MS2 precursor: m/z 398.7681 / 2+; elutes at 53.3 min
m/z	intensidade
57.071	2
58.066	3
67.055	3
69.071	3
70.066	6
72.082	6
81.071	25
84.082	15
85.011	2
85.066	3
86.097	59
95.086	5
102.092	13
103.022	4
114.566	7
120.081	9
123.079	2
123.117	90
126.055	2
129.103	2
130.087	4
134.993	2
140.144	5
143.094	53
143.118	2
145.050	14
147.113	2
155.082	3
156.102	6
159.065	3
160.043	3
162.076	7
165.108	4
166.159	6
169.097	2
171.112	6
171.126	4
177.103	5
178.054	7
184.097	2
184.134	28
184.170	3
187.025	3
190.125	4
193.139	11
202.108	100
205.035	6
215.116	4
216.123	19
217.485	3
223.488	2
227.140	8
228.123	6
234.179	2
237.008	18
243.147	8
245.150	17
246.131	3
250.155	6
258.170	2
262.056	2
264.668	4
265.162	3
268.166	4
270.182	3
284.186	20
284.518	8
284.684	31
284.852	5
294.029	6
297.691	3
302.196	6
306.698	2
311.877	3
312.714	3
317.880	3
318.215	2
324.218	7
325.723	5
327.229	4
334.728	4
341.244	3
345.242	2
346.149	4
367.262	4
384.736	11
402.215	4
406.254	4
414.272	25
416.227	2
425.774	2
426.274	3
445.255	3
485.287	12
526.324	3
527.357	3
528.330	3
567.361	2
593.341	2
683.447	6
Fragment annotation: 86.097: Imm-L/I | 414.272: y4 | 84.082: Imm-K-NH3 | 683.447: y7 | 70.066: Imm-P | 72.082: Imm-V | 171.112: b2 | 130.087: y1-NH3 | 270.182: b3 | 527.357: y5 | 129.103: y1-H2O | 143.118: a2 | 147.113: y1
Proposed sequence: IGVIPGIK
Confidence: good, 90%
Modifications: none
Formula: C38H69N9O9
Calculated mass: 795.5218 Da
Precursor error: -0.2 ppm
Bonds covered: 5 of 7
Source protein: Fructose-bisphosphate aldolase (FBA1, D7FNZ9)
Position in protein: 134-141
Observed mass: 795.522 Da
Residues whose order the peaks leave open: P5-I7

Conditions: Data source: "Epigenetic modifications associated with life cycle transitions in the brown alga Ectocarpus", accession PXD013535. The analysed material came from Ectocarpus siliculosus. The sample: strain: Ec32; material: histones from isolated nuclei; extract: acid-extracted histones, SDS-PAGE gel band, protease digest. Cleavage enzyme: trypsin. Fragmentation: HCD; instrument: Q Exactive HF-X.